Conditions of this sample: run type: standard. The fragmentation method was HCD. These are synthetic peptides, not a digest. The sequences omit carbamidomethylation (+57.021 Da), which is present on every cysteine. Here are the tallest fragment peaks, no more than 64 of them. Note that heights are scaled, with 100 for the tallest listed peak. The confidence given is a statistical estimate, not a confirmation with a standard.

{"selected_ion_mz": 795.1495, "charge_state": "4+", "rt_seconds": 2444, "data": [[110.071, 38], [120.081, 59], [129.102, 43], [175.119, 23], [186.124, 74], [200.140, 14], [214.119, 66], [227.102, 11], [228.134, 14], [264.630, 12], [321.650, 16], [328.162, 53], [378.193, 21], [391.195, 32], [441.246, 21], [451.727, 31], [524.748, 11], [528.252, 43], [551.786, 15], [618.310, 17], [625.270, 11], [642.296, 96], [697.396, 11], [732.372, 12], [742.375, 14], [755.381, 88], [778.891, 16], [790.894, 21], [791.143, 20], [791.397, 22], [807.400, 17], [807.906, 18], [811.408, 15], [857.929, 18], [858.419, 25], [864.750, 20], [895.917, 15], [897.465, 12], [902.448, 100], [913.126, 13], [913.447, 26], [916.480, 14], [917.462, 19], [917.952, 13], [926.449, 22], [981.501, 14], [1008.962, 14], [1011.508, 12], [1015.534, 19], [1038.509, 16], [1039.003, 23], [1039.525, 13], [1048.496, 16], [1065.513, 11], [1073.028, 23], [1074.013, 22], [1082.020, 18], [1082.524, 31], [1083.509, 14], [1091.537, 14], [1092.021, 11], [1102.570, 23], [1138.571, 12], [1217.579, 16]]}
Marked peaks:
ion	m/z
immonium H	110.071
immonium F	120.081
y1+	175.119
a2+	186.124
int NL-CO	200.140
b2+	214.119
int NL	228.134
y4++	264.630
y5++	321.650
b3+	328.162
y6++	378.193
y3+	391.195
b4+	441.246
y7++	451.727
y4+	528.252
y9++	551.786
y5-NH3+	625.270
y5+	642.296
b6+	697.396
b13++	732.372
y6+	755.381
y13++	778.891
parent-NH3++++	790.894
parent-NH3++++ isotope	791.143
parent-NH3++++ 2nd isotope	791.397
y14++	807.400
y14++ isotope	807.906
b15++	811.408
y15++	857.929
y7+	902.448
y24+++	913.126
b17++	916.480
y16++	926.449
y18++	1011.508
y8+	1015.534
b19++	1038.509
b19++ isotope	1039.003
b20-H2O++	1073.028
b20++	1082.020
y19-H2O++	1082.524
y9+	1102.570
b21++	1138.571
y10+	1217.579
Candidate peptides:
1. NVNLKQAEVCGIHTGPLEDSLFLNHSER (confidence 99%)
Chemical formula: C136H217N41O45S; Calculated mass: 3176.5673 Da; Precursor error: +0.5 ppm; Explained intensity: 78%; Bonds covered: 19 of 27; Precursor neutral mass: 3176.569 Da; Residues the ladder does not order: N1-V2, K5-Q6, A7-C10, G11-I12, P16-L17, S26-E27